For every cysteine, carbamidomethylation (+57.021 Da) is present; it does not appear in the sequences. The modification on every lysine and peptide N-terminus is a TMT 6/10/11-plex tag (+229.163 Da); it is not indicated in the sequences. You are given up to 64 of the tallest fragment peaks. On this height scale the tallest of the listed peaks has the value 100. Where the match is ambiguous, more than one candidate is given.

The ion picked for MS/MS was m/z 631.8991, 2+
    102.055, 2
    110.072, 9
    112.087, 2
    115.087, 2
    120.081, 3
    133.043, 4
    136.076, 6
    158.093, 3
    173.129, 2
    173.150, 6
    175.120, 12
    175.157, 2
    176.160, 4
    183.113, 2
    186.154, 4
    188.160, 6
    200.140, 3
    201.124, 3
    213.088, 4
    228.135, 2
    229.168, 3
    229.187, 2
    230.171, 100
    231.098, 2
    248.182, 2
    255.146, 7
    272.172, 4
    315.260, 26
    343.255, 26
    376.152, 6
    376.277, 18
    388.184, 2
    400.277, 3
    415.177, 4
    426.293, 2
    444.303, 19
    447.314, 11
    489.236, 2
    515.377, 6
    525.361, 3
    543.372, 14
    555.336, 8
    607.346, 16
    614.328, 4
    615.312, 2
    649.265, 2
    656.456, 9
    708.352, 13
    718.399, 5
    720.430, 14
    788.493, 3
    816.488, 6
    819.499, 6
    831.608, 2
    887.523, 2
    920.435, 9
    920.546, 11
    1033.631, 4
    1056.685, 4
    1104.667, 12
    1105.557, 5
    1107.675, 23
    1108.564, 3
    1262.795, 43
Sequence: LTVLCAK
Reliability: 0.99
Close rivals: none
Share of listed intensity explained: 62%; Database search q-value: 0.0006; Order taken from the database: none
Assignments: 376.28 is y1 | 447.31 is y2 | 607.35 is y3 | 720.43 is y4 | 819.50 is y5 | 920.55 is y6 | 343.26 is b1 | 444.30 is b2 | 543.37 is b3 | 656.46 is b4 | 816.49 is b5 | 887.52 is b6 | 426.29 is b2-H2O | 525.36 is b3-H2O | 315.26 is a1 | 515.38 is a3 | 788.49 is a5 | 1262.80 is p | 133.04 is imm C(cam) | 230.17 is cleaved tag

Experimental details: The sample comes from Homo sapiens. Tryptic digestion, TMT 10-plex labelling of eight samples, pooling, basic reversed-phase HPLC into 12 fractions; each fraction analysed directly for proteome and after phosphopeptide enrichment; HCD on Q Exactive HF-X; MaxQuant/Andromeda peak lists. Conditions of this sample: strain: iPSC line with NKX2-1 GFP and SFTPC tdTomato reporters; material: iPSC-derived alveolar epithelial type 2 cells; genotype: doxycycline-inducible KRAS G12D in AAVS1; extract: whole proteome; tmt mix: doxycycline vs vehicle. Proteolytic enzyme: trypsin. Spectra were acquired on Q Exactive HF-X. Fragment peaks have been charge-reduced to 1+ wherever their charge could be determined.